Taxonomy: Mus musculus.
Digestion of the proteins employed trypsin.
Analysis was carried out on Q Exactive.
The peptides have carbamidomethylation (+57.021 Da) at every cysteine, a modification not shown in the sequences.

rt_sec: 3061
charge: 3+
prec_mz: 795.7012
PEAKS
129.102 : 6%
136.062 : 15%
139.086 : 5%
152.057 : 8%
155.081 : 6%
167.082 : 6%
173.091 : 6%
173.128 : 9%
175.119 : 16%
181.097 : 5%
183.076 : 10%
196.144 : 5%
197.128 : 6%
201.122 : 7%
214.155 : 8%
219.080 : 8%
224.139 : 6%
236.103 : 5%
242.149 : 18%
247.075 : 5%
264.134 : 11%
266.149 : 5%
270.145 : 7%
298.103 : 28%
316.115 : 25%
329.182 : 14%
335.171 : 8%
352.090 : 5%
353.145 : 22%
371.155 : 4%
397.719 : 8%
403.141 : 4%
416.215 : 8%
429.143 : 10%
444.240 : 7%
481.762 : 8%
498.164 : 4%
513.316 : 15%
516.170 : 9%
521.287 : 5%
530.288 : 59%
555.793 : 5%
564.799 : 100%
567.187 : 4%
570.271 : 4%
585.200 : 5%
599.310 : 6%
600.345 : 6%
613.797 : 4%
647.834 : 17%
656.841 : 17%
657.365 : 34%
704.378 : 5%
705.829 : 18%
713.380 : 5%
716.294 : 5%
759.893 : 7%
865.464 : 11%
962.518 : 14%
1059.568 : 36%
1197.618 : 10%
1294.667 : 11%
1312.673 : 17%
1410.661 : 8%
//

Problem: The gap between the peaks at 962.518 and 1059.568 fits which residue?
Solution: The residue matching the gap of 97.050 is proline (P), residue mass 97.053.

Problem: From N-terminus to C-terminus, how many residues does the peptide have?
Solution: 22 residues.

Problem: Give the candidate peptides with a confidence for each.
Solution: EADMSSIQIPSS(ph)PPAHGSPQLR (confidence 0.95)

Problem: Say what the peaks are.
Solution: 173.091 is a2 | 173.128 is int SI-28 | 175.119 is y1 | 183.076 is b2-18 | 201.122 is int SI | 214.155 is int IQ-28 | 219.080 is int MS | 242.149 is int IQ | 247.075 is int DM | 266.149 is int PPA | 298.103 is b3-18 | 316.115 is b3 | 329.182 is y6^2+ | 352.090 is int PSS(ph) | 397.719 is y7^2+ | 416.215 is int SSIQ | 429.143 is b4-18 | 481.762 is y9^2+ | 513.316 is y4 | 516.170 is b5-18 | 521.287 is y10-18^2+ | 530.288 is y10^2+ | 564.799 is y11-98^2+ | 600.345 is y5 | 613.797 is y11^2+ | 656.841 is y13-98^2+ | 657.365 is y6 | 705.829 is y13^2+ | 713.380 is y14-98^2+ | 716.294 is b7-18 | 865.464 is y8 | 962.518 is y9 | 1059.568 is y10 | 1312.673 is y13-98 | 1410.661 is y13